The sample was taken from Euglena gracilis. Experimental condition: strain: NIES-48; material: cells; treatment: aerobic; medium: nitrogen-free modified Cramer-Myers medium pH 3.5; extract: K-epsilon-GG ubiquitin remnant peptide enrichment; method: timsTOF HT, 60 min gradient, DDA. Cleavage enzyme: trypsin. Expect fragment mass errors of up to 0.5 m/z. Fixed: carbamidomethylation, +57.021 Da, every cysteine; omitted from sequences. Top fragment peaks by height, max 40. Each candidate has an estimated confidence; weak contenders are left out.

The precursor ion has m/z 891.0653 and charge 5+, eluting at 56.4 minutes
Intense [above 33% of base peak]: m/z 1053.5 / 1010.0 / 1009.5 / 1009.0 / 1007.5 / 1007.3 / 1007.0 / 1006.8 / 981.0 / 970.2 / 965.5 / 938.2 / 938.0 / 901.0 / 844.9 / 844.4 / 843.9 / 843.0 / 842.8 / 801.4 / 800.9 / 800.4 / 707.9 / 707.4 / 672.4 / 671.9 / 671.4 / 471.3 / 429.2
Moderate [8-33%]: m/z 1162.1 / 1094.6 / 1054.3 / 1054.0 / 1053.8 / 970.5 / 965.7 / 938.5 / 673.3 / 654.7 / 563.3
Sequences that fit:
1) LEWFQNVESM[+15.9949]LNHHLSGLLGLGCLSWAGHQIHVSLPINK (high)
Mods: oxidation on M10; Bond coverage: 5 of 38; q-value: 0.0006
Labelled peaks: y4 (471.3), y6 (671.4), y20(2+) (1094.6), b3 (429.2), b20(2+) (1162.1)